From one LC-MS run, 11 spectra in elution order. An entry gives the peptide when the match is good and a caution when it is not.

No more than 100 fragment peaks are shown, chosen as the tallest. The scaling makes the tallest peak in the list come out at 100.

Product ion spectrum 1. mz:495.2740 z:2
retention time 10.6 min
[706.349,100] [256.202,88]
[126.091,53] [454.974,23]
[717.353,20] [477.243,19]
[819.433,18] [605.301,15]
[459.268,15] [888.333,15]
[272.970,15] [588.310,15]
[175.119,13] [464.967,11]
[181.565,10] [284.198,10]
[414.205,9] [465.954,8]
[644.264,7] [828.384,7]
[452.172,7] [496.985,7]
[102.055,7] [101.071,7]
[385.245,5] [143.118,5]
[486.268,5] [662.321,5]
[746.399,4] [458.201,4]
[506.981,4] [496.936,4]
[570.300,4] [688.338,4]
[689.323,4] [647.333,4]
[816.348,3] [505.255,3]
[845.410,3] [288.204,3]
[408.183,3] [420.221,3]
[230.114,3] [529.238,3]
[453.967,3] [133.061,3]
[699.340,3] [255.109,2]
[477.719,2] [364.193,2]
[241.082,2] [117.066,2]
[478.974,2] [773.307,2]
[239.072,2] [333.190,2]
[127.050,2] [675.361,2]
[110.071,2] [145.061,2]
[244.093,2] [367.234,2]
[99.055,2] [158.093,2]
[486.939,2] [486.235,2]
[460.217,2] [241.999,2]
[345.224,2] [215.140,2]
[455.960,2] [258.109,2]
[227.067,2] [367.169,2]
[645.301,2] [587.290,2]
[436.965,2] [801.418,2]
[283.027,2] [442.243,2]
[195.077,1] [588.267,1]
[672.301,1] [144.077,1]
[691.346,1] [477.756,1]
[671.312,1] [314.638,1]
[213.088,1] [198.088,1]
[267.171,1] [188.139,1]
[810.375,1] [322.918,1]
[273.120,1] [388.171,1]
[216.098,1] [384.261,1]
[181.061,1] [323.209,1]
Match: K[Acetyl]ITQGSGTR
Reliability: almost certain, 99%
Assigned peaks: 175.119 (y1+), 333.190 (y3+), 420.221 (y4+), 477.243 (y5+), 605.301 (y6+), 706.349 (y7+), 819.433 (y8+), 284.198 (b2+), 385.245 (b3+), 158.093 (y1-NH3+), 460.217 (y5-NH3+), 587.290 (y6-H2O+), 688.338 (y7-H2O+), 689.323 (y7-NH3+), 801.418 (y8-H2O+), 267.171 (b2-NH3+), 367.234 (b3-H2O+), 143.118 (a1+), 256.202 (a2+), 486.268 (precursor-H2O++), 117.066 (internal GS-CO), 127.050 (internal GS-H2O), 145.061 (internal GS), 215.140 (internal IT), 230.114 (internal TQ), 255.109 (internal QGS-H2O), 273.120 (internal QGS), 101.071 (Imm-Q), 126.091 (Imm-K(ac)-NH3)

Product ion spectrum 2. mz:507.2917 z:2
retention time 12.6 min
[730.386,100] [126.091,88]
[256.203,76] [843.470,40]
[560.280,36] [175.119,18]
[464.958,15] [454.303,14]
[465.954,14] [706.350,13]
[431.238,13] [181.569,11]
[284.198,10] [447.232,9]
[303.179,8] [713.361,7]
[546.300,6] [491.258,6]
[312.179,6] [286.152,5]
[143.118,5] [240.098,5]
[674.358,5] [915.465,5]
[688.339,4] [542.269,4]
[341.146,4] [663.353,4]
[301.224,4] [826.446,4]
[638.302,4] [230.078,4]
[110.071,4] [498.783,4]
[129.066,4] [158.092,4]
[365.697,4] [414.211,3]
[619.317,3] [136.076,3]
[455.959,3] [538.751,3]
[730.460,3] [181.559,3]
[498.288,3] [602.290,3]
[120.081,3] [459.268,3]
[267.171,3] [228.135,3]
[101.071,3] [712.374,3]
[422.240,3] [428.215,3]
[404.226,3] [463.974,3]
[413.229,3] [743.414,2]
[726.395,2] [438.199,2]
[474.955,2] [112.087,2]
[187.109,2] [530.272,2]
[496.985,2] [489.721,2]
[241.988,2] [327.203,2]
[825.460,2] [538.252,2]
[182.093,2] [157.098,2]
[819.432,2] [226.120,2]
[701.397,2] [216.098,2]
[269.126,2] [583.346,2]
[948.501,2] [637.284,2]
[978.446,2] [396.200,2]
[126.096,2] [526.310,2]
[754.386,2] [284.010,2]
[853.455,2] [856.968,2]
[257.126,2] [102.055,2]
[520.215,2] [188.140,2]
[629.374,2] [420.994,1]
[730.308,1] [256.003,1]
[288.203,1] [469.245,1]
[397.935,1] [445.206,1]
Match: K[Acetyl]LK[Acetyl]EQQR
Reliability: highly likely, 90%
Assigned peaks: 175.119 (y1+), 303.179 (y2+), 431.238 (y3+), 560.280 (y4+), 730.386 (y5+), 365.697 (y5++), 843.470 (y6+), 422.240 (y6++), 284.198 (b2+), 454.303 (b3+), 583.346 (b4+), 158.092 (y1-NH3+), 286.152 (y2-NH3+), 414.211 (y3-NH3+), 542.269 (y4-H2O+), 712.374 (y5-H2O+), 713.361 (y5-NH3+), 825.460 (y6-H2O+), 826.446 (y6-NH3+), 413.229 (y6-H2O++), 267.171 (b2-NH3+), 143.118 (a1+), 256.203 (a2+), 498.288 (precursor-H2O++), 498.783 (precursor-NH3++), 257.126 (internal QQ), 428.215 (internal K[Acetyl]EQ), 101.071 (Imm-Q), 102.055 (Imm-E), 112.087 (Imm-R-NH3), 126.091 (Imm-K(ac)-NH3)

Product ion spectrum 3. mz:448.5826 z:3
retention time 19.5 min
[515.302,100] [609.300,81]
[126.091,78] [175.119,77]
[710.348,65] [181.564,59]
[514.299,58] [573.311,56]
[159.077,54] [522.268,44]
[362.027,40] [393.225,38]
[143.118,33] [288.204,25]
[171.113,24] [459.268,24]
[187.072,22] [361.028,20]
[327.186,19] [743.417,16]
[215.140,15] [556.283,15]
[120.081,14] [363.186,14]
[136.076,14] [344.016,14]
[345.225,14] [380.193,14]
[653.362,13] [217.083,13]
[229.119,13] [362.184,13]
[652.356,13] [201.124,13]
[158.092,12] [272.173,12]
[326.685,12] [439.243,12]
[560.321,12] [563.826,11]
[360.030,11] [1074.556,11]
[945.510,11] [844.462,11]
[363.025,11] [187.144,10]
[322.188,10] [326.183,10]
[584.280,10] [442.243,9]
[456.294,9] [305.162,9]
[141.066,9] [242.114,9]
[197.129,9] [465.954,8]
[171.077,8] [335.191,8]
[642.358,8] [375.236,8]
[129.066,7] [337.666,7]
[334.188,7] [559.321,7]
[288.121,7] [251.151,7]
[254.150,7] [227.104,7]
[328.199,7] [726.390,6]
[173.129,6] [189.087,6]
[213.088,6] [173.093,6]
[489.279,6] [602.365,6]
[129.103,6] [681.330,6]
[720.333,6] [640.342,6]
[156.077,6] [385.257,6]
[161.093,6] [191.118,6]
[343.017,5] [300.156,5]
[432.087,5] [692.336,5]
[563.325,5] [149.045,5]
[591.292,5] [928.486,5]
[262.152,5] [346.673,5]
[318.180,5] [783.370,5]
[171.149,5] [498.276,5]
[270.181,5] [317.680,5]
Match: VAVETTK[Acetyl]NNK[Acetyl]R
Reliability: highly likely, 90%
Assigned peaks: 175.119 (y1+), 345.225 (y2+), 459.268 (y3+), 573.311 (y4+), 743.417 (y5+), 844.462 (y6+), 945.510 (y7+), 1074.556 (y8+), 171.113 (b2+), 270.181 (b3+), 158.092 (y1-NH3+), 328.199 (y2-NH3+), 442.243 (y3-NH3+), 556.283 (y4-NH3+), 726.390 (y5-NH3+), 928.486 (y7-NH3+), 143.118 (a2+), 300.156 (internal AVE), 126.091 (Imm-K(ac)-NH3)

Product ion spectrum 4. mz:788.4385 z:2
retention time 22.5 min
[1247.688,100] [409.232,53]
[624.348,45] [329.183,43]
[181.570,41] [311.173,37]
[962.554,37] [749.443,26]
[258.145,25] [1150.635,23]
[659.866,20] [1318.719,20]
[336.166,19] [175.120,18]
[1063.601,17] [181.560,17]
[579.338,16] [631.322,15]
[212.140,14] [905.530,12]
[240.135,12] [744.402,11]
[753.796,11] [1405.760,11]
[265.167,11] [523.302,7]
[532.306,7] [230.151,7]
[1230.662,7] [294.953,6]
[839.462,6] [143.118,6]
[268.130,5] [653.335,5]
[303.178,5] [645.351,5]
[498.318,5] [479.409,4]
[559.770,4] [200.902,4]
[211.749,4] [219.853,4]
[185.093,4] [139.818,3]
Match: K[Acetyl]SAPSTGGVK[Acetyl]K[Acetyl]PHR
Reliability: highly likely, 90%
Assigned peaks: 175.120 (y1+), 409.232 (y3+), 579.338 (y4+), 749.443 (y5+), 905.530 (y7+), 962.554 (y8+), 1063.601 (y9+), 532.306 (y9++), 1150.635 (y10+), 1247.688 (y11+), 624.348 (y11++), 1318.719 (y12+), 659.866 (y12++), 1405.760 (y13+), 258.145 (b2+), 329.183 (b3+), 523.302 (y9-H2O++), 1230.662 (y11-NH3+), 240.135 (b2-H2O+), 311.173 (b3-H2O+), 143.118 (a1+), 230.151 (a2+), 185.093 (internal PS)

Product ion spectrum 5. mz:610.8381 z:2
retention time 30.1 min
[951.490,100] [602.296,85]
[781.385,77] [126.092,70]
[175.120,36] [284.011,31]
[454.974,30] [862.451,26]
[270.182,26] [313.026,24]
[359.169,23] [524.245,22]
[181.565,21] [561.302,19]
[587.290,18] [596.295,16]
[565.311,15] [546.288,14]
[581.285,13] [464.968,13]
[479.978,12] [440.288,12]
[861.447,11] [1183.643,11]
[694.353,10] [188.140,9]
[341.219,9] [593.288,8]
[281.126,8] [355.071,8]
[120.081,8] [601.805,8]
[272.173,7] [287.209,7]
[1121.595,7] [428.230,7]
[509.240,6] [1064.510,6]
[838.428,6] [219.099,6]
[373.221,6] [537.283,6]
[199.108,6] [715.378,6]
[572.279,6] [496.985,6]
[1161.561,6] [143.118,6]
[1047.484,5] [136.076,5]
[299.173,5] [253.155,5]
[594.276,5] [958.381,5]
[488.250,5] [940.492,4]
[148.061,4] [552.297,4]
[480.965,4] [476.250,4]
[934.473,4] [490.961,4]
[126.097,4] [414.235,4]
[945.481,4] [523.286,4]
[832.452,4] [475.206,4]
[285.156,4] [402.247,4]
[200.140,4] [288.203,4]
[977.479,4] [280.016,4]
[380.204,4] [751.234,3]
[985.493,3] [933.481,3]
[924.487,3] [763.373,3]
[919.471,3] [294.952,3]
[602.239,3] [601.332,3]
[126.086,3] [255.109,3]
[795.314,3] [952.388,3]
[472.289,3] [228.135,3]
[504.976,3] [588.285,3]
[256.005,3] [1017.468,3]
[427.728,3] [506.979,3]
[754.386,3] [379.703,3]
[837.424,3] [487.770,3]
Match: VK[Acetyl]K[Acetyl]SEYNLR
Reliability: highly likely, 90%
Assigned peaks: 175.120 (y1+), 288.203 (y2+), 402.247 (y3+), 565.311 (y4+), 694.353 (y5+), 781.385 (y6+), 951.490 (y7+), 476.250 (y7++), 1121.595 (y8+), 561.302 (y8++), 270.182 (b2+), 440.288 (b3+), 763.373 (y6-H2O+), 934.473 (y7-NH3+), 552.297 (y8-H2O++), 253.155 (b2-NH3+), 126.092 (Imm-K(ac)-NH3), 136.076 (Imm-Y), 143.118 (Imm-K(ac))

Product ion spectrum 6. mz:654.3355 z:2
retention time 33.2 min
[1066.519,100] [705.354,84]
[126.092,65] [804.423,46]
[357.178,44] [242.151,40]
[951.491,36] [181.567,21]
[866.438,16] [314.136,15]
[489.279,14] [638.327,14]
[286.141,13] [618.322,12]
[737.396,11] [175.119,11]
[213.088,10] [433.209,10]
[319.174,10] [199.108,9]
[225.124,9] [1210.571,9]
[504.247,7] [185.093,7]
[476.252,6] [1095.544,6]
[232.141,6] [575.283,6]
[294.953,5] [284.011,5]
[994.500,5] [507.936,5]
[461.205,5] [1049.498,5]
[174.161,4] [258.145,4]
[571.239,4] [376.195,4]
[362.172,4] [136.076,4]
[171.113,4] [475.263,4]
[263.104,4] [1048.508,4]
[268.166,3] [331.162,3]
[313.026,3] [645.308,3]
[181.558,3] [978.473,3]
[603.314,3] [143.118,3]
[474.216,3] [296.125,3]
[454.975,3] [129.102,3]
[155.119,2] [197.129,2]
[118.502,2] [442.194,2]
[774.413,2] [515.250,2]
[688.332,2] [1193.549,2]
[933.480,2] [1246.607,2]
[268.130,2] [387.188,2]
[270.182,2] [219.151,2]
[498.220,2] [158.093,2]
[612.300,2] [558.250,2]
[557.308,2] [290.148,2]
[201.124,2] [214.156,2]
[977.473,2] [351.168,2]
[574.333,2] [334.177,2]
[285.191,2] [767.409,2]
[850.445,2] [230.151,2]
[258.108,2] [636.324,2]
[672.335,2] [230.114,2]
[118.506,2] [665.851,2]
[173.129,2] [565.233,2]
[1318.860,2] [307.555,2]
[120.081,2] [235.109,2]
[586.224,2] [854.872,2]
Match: AK[Acetyl]DFVSEK[Acetyl]SGR
Reliability: highly likely, 90%
Assigned peaks: 175.119 (y1+), 232.141 (y2+), 319.174 (y3+), 489.279 (y4+), 618.322 (y5+), 705.354 (y6+), 804.423 (y7+), 951.491 (y8+), 476.252 (y8++), 1066.519 (y9+), 242.151 (b2+), 357.178 (b3+), 504.247 (b4+), 603.314 (b5+), 158.093 (y1-NH3+), 688.332 (y6-NH3+), 933.480 (y8-H2O+), 1048.508 (y9-H2O+), 1049.498 (y9-NH3+), 225.124 (b2-NH3+), 672.335 (b6-H2O+), 214.156 (a2+), 230.151 (internal K[Acetyl]S-CO), 235.109 (internal DF-CO), 258.145 (internal K[Acetyl]S), 263.104 (internal DF), 286.141 (internal K[Acetyl]D), 334.177 (internal FVS), 362.172 (internal DFV), 387.188 (internal SEK[Acetyl]), 433.209 (internal K[Acetyl]DF), 120.081 (Imm-F), 126.092 (Imm-K(ac)-NH3), 143.118 (Imm-K(ac))

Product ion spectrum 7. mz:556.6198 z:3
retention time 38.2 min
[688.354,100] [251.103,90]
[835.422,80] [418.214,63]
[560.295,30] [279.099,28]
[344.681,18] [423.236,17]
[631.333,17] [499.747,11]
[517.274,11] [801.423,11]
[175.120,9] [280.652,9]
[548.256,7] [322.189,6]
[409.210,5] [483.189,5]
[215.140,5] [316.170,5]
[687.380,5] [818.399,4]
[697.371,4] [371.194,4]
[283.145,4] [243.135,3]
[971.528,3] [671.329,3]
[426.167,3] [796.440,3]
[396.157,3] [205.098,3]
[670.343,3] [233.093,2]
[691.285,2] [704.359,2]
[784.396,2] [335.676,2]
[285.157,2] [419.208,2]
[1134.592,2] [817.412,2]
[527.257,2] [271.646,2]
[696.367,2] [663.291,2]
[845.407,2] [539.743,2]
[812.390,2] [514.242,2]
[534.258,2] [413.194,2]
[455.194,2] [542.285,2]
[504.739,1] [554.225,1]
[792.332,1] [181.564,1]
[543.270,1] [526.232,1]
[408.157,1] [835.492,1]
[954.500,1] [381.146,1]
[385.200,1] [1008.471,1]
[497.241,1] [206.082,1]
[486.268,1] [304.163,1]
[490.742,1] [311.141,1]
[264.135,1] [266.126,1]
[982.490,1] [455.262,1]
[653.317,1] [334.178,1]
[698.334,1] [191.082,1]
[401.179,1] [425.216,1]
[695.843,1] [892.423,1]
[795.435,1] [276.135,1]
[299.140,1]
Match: LEQYYK[Acetyl]NK[Acetyl]VNER
Reliability: about even, 40%
Assigned peaks: 175.120 (y1+), 304.163 (y2+), 517.274 (y4+), 687.380 (y5+), 801.423 (y6+), 971.528 (y7+), 486.268 (y7++), 1134.592 (y8+), 243.135 (b2+), 371.194 (b3+), 534.258 (b4+), 401.179 (y3-NH3+), 784.396 (y6-NH3+), 954.500 (y7-NH3+), 704.359 (y10-H2O++), 425.216 (b6-H2O++), 215.140 (a2+)

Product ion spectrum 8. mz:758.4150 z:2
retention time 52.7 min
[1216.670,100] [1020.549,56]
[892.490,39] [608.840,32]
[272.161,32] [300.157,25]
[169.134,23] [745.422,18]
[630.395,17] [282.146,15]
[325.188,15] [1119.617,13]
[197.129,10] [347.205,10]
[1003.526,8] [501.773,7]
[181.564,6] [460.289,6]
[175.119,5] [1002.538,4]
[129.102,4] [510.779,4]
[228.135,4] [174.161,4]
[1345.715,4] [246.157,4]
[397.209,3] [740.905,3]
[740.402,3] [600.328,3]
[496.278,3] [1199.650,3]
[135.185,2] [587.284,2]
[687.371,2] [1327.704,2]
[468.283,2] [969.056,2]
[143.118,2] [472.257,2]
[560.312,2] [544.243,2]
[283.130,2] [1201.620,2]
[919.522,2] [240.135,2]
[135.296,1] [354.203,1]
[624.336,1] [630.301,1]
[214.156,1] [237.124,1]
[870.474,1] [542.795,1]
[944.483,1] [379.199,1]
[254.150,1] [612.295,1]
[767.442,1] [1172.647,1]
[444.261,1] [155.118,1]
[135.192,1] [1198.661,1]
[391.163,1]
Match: K[Acetyl]EPVQFDK[Acetyl]ITAR
Reliability: highly likely, 90%
Assigned peaks: 175.119 (y1+), 246.157 (y2+), 347.205 (y3+), 460.289 (y4+), 630.395 (y5+), 745.422 (y6+), 892.490 (y7+), 1020.549 (y8+), 510.779 (y8++), 1119.617 (y9+), 560.312 (y9++), 1216.670 (y10+), 608.840 (y10++), 1345.715 (y11+), 300.157 (b2+), 397.209 (b3+), 496.278 (b4+), 624.336 (b5+), 1002.538 (y8-H2O+), 1003.526 (y8-NH3+), 501.773 (y8-H2O++), 1198.661 (y10-H2O+), 1199.650 (y10-NH3+), 600.328 (y10-NH3++), 1327.704 (y11-H2O+), 282.146 (b2-H2O+), 283.130 (b2-NH3+), 379.199 (b3-H2O+), 143.118 (a1+), 272.161 (a2+), 468.283 (a4+), 169.134 (internal PV-CO), 197.129 (internal PV), 228.135 (internal VQ), 325.188 (internal PVQ), 391.163 (internal QFD), 472.257 (internal PVQF), 587.284 (internal PVQFD)

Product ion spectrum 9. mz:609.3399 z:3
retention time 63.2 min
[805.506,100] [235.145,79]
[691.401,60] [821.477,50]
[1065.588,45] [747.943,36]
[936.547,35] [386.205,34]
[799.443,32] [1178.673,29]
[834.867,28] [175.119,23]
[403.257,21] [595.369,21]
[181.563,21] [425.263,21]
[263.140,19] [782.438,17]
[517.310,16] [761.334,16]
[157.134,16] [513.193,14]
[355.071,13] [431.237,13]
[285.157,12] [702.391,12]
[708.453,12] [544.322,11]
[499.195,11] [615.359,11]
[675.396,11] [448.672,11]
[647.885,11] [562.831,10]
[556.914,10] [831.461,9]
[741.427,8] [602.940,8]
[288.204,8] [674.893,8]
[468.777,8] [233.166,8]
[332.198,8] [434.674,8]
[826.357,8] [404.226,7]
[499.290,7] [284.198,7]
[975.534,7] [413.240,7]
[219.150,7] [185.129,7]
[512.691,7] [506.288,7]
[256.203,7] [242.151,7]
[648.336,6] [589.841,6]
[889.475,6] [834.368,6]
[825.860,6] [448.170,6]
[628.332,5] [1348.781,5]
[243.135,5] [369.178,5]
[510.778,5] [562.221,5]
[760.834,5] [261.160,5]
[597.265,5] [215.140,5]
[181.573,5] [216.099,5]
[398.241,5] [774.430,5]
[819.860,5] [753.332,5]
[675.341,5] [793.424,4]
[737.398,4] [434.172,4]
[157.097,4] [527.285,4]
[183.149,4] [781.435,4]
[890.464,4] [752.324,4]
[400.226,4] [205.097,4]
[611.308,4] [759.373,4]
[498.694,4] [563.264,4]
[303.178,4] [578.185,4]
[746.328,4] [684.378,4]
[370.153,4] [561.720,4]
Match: YVTNK[Acetyl]LEMPLK[Acetyl]HIR
Reliability: highly likely, 90%
Assigned peaks: 175.119 (y1+), 288.204 (y2+), 425.263 (y3+), 595.369 (y4+), 708.453 (y5+), 805.506 (y6+), 403.257 (y6++), 936.547 (y7+), 468.777 (y7++), 1065.588 (y8+), 1178.673 (y9+), 589.841 (y9++), 1348.781 (y10+), 674.893 (y10++), 782.438 (y12++), 263.140 (b2+), 648.336 (b5+), 890.464 (b7+), 235.145 (a2+), 386.205 (internal TNK[Acetyl]), 398.241 (internal NK[Acetyl]L), 413.240 (internal K[Acetyl]LE), 499.290 (internal TNK[Acetyl]L), 527.285 (internal NK[Acetyl]LE), 675.396 (y10++ 13C)

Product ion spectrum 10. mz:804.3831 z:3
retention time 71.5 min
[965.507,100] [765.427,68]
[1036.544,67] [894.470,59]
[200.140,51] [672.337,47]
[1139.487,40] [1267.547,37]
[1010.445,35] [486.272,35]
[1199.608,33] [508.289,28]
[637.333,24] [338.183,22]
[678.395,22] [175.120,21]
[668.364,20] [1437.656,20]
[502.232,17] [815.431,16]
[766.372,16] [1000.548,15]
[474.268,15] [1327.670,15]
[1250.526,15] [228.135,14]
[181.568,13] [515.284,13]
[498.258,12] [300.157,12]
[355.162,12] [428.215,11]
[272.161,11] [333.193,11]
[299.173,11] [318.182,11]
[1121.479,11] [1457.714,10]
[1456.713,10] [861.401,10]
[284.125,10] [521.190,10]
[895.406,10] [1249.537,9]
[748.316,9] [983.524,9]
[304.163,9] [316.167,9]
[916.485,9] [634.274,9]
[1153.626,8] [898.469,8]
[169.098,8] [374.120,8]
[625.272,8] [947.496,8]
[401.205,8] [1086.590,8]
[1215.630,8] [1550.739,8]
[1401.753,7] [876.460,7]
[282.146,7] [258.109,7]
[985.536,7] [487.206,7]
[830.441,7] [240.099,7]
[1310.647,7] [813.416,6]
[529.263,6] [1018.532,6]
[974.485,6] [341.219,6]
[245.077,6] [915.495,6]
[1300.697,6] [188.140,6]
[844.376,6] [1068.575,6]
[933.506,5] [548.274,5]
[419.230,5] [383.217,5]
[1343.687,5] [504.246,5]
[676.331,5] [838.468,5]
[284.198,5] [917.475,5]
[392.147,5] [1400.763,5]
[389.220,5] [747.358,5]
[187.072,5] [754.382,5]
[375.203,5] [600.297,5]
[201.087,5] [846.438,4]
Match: NIFDEELLK[Acetyl]QEDEEYK[Acetyl]ER
Reliability: highly likely, 90%
Assigned peaks: 175.120 (y1+), 304.163 (y2+), 474.268 (y3+), 637.333 (y4+), 766.372 (y5+), 1010.445 (y7+), 1139.487 (y8+), 1267.547 (y9+), 634.274 (y9++), 1437.656 (y10+), 1550.739 (y11+), 228.135 (b2+), 375.203 (b3+), 748.316 (b6+), 861.401 (b7+), 974.485 (b8+), 1121.479 (y8-H2O+), 1249.537 (y9-H2O+), 1250.526 (y9-NH3+), 625.272 (y9-H2O++), 844.376 (b7-NH3+), 200.140 (a2+), 374.120 (internal DEE), 392.147 (internal FDE), 428.215 (internal K[Acetyl]QE), 487.206 (internal DEEL), 521.190 (internal FDEE)

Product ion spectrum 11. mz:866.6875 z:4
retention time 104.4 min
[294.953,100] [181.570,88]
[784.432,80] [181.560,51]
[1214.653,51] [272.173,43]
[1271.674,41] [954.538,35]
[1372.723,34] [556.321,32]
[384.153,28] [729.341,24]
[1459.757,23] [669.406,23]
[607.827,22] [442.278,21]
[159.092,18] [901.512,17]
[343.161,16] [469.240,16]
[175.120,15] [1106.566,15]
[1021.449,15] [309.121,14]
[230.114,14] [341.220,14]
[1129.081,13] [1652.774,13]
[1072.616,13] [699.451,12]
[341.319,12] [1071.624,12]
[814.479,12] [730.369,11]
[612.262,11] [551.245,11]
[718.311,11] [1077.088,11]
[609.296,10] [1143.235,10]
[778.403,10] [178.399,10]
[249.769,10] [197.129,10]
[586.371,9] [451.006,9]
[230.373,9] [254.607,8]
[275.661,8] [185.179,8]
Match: ESQGIDVEYLTQLLDNWSTGPYK[Acetyl]DLNK[Acetyl]PR
Reliability: about even, 40%
Assigned peaks: 175.120 (y1+), 272.173 (y2+), 442.278 (y3+), 556.321 (y4+), 669.406 (y5+), 784.432 (y6+), 954.538 (y7+), 1214.653 (y9+), 607.827 (y9++), 1271.674 (y10+), 1372.723 (y11+), 1459.757 (y12+), 729.341 (b7+), 1021.449 (b9+), 1106.566 (y18-NH3++), 384.153 (b4-H2O+), 612.262 (b6-H2O+), 230.114 (internal TQ), 343.161 (internal LDN), 159.092 (Imm-W)

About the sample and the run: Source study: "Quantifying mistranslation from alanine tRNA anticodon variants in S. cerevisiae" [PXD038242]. Source species: Saccharomyces cerevisiae. Sample conditions: material: cells; medium: medium lacking leucine and uracil. Digestion: trypsin. Tandem mass spectra were obtained on Orbitrap Eclipse by means of HCD fragmentation.